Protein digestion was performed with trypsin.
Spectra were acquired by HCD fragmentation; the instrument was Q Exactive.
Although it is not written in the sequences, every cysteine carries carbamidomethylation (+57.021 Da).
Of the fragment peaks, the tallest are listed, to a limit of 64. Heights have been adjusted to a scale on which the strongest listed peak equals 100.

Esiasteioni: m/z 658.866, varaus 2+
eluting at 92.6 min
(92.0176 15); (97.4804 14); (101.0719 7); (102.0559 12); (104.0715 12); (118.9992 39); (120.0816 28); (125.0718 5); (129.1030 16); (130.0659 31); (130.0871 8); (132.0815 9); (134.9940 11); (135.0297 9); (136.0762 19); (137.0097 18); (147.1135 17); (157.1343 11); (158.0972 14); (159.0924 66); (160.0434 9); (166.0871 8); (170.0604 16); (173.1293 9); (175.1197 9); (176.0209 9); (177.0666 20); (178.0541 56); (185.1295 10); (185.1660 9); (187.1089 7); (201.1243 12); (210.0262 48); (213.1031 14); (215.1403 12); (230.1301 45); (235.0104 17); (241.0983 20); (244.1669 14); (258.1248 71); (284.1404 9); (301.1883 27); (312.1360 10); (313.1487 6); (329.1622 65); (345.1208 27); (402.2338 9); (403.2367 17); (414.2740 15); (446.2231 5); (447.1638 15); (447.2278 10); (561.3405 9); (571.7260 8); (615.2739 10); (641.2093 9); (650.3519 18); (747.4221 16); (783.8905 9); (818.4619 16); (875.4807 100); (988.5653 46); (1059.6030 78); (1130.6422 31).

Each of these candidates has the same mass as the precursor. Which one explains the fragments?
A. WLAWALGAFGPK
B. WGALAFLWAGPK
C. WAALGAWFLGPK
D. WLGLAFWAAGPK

Candidate C: WAALGAWFLGPK. Matched b and y ions by option: 4 for A, 5 for B, 13 for C and 4 for D.

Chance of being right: 99%
Explained peaks: 147.1135 y1 | 244.1669 y2 | 301.1883 y3 | 414.2740 y4 | 561.3405 y5 | 747.4221 y6 | 818.4619 y7 | 875.4807 y8 | 988.5653 y9 | 1059.6030 y10 | 1130.6422 y11 | 258.1248 b2 | 329.1622 b3 | 129.1030 y1-H2O | 130.0871 y1-NH3 | 230.1301 a2 | 650.3519 parent-NH3^2 | 157.1343 AL-CO internal | 185.1295 AL internal | 120.0816 Imm-F | 159.0924 Imm-W